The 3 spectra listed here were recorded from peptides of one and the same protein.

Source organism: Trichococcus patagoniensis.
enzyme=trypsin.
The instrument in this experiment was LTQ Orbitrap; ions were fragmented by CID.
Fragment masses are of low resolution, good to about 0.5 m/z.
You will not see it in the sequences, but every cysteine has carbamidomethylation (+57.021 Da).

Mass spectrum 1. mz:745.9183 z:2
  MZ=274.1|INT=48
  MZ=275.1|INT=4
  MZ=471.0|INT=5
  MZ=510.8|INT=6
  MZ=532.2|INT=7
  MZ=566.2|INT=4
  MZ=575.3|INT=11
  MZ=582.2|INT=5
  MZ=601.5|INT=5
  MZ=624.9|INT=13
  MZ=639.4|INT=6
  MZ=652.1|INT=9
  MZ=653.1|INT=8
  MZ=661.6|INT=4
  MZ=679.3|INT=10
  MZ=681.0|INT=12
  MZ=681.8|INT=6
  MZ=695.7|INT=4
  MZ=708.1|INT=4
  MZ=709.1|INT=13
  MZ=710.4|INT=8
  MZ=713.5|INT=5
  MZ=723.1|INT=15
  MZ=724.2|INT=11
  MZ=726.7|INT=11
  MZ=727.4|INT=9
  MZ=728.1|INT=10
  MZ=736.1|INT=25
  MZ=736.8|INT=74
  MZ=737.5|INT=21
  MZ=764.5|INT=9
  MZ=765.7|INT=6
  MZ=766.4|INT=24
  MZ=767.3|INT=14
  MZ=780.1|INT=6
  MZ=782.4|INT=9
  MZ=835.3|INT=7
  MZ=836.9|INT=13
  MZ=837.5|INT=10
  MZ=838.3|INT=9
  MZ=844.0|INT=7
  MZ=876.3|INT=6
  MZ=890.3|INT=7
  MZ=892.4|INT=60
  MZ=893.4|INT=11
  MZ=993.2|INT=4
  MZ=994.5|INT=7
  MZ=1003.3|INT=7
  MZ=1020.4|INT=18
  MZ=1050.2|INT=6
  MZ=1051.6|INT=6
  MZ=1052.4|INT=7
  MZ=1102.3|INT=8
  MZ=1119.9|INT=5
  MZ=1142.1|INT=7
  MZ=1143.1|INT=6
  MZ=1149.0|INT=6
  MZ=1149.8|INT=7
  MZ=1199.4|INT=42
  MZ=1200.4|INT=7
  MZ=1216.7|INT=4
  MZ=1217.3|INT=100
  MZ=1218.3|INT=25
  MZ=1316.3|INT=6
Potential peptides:
#1 ELVEKGAYIVDVR - 99%
Fragment assignments: y2 (274.1), y9++ (510.8), y10++ (575.3), b5-NH3 (582.2), y11++ (624.9), b7 (727.4), parent-H2O++ (736.8), y6 (764.5), y7 (835.3), b8 (890.3), y8 (892.4), y8 13C (893.4), y9 (1020.4), b11-H2O (1199.4), b11 (1217.3), b11 13C (1218.3)

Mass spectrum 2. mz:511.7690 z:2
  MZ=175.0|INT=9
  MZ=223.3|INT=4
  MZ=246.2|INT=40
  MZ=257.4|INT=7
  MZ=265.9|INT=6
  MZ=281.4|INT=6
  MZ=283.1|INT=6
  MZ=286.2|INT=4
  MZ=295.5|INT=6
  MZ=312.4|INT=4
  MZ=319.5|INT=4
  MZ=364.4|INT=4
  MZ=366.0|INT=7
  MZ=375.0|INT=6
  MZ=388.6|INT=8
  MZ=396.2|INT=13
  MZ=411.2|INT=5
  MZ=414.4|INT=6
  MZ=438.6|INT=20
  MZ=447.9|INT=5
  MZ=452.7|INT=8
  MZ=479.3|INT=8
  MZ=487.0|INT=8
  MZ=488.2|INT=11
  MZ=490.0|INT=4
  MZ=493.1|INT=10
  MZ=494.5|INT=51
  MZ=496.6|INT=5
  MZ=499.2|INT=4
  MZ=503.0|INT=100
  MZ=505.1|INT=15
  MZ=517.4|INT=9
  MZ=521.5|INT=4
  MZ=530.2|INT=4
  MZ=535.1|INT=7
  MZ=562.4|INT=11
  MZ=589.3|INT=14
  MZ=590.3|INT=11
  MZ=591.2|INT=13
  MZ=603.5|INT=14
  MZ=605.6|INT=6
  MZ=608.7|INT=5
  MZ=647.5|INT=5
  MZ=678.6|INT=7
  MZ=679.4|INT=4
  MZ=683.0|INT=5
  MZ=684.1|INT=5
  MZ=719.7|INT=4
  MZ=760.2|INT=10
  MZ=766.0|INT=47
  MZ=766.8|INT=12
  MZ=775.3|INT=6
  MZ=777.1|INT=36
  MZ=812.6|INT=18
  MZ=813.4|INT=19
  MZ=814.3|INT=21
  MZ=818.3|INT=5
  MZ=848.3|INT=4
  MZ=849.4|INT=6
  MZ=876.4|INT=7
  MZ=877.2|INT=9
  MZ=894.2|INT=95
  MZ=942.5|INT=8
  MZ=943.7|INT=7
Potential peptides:
#1 KQYDIEAR - 99%
Fragment assignments: y1 (175.0), y2 (246.2), y3 (375.0), y4 (488.2), parent-H2O++ (503.0), b4 (535.1), b6-NH3 (760.2), y6 (766.0), b6 (777.1), b7 (848.3), y7-H2O (876.4), y7 (894.2)

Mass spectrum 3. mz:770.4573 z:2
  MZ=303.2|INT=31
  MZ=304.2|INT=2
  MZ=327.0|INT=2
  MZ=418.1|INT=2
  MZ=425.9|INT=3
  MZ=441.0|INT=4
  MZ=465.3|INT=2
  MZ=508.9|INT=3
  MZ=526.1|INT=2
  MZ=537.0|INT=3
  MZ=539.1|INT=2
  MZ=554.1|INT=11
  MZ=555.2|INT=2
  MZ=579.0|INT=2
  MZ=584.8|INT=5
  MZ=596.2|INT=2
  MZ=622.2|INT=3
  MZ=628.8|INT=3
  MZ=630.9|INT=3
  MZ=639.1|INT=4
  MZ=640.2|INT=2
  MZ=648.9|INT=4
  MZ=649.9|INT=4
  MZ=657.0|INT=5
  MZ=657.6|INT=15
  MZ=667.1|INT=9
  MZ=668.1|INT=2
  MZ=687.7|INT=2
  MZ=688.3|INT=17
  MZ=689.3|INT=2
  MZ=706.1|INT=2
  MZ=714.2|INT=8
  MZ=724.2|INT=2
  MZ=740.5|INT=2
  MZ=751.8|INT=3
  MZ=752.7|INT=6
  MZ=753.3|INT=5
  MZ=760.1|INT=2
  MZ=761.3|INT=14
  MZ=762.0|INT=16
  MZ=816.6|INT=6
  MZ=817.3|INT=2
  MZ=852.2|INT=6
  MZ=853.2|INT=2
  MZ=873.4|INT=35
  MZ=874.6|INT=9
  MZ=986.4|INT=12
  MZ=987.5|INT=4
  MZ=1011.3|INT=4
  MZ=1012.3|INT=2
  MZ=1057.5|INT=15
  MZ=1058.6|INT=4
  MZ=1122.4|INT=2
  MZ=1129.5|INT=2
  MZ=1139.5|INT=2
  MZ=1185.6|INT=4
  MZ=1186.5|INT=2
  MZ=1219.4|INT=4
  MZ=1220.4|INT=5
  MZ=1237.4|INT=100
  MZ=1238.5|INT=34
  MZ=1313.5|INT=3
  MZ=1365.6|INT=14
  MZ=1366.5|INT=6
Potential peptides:
#1 ILGAQAIGKGNVDKR - 99%
Fragment assignments: y2 (303.2), y3 (418.1), b5-H2O (465.3), a6 (526.1), b6 (554.1), b6 13C (555.2), y12++ (628.8), y13++ (657.6), b7 (667.1), b7 13C (668.1), y6 (688.3), y6 13C (689.3), b8 (724.2), parent-H2O++ (761.3), b9 (852.2), b9 13C (853.2), y8 (873.4), y8 13C (874.6), y9 (986.4), y9 13C (987.5), y10 (1057.5), y10 13C (1058.6), b12 (1122.4), y11 (1185.6), y11 13C (1186.5), b13-H2O (1219.4), b13-NH3 (1220.4), b13 (1237.4), b13 13C (1238.5), y13 (1313.5), b14 (1365.6), b14 13C (1366.5)

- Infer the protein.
  NADPH-dependent 2,4-dienoyl-CoA reductase/sulfur reductase-like enzyme (C8U37_10848, A0A2T5IKY5).

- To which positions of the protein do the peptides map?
  KQYDIEAR (70-77), ILGAQAIGKGNVDKR (387-401), ELVEKGAYIVDVR (461-473).

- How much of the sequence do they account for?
  Covered residues: 36/565 (6%).